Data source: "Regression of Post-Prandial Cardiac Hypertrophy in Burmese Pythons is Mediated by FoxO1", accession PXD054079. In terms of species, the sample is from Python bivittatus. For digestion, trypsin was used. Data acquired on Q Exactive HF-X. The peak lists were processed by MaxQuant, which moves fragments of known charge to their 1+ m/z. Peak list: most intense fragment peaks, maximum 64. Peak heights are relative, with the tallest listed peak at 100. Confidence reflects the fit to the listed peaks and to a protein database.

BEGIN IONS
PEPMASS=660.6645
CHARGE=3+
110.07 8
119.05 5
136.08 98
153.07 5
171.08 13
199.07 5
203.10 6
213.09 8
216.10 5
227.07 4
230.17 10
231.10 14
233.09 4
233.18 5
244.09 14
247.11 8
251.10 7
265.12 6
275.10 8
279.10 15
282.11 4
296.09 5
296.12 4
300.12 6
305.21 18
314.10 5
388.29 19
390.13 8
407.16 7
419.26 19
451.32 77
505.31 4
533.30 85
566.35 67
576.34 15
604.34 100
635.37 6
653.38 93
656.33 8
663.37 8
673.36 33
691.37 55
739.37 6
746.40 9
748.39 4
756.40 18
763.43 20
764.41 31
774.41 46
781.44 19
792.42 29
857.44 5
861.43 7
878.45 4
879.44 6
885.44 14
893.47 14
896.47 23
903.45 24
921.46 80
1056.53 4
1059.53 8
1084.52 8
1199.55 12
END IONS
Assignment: (tmtpro)-NNASTEYDQSDK(tmtpro)
Assignment confidence: very strong
Alternatives: nothing close
Calculated mass: 1978.9729 Da | Bond coverage: 11 of 11 | Protein match: Large ribosomal subunit protein uL3 (RPL3, A0A9F2QTE8) | Location: 301-312 | Species: Python bivittatus | Order not fixed by the main ion series: none
Ions assigned: 451.32 is y1 | 566.35 is y2 | 653.38 is y3 | 781.44 is y4 | 896.47 is y5 | 1059.53 is y6 | 419.26 is b1 | 533.30 is b2 | 604.34 is b3 | 691.37 is b4 | 792.42 is b5 | 921.46 is b6 | 1084.52 is b7 | 1199.55 is b8 | 635.37 is y3-H2O | 763.43 is y4-H2O | 764.41 is y4-NH3 | 878.45 is y5-H2O | 879.44 is y5-NH3 | 673.36 is b4-H2O | 774.41 is b5-H2O | 903.45 is b6-H2O | 505.31 is a2 | 576.34 is a3 | 663.37 is a4 | 893.47 is a6 | 1056.53 is a7 | 203.10 is internal TE-CO | 213.09 is internal TE-H2O | 216.10 is internal QS | 231.10 is internal TE | 244.09 is internal DQ | 251.10 is internal YD-CO | 279.10 is internal YD | 407.16 is internal YDQ | 136.08 is imm. Y | 305.21 is intact tag